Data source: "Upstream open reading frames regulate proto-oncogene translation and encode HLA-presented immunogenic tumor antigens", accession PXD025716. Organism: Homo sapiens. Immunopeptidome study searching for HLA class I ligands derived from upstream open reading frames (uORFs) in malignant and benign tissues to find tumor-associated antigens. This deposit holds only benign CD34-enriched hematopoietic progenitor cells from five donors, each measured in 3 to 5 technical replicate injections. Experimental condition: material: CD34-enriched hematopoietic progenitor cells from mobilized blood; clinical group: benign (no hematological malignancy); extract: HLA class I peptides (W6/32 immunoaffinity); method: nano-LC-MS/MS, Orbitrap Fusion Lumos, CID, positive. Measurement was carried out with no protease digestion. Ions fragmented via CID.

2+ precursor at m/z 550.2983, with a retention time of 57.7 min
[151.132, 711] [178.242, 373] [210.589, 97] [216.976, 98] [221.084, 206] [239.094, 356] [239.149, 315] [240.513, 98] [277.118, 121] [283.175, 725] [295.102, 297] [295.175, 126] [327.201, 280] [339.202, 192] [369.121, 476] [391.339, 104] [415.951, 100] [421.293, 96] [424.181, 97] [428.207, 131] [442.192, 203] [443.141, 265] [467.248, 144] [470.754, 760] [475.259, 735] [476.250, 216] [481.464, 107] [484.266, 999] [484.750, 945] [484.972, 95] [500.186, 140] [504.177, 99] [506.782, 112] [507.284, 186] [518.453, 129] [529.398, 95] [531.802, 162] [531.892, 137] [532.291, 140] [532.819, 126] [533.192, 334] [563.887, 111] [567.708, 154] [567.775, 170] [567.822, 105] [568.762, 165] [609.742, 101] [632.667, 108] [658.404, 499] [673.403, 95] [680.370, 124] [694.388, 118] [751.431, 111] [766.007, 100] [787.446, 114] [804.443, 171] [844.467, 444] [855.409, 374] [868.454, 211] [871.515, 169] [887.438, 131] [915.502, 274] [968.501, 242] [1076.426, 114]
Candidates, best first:
  SPAGEWRALL 99%
Molecular formula: C50H78N14O14
Monoisotopic mass: 1098.5822 Da
Precursor mass error: -0.1 ppm
Organism: Homo sapiens
Precursor neutral mass: 1098.582 Da
Fragment assignments:
mz,ion
424.181,b5-H2O+
428.207,b8++
442.192,b5+
484.750,b9++
506.782,y9++
658.404,y5+
787.446,y6+
844.467,y7+
855.409,b8+
915.502,y8+
968.501,b9+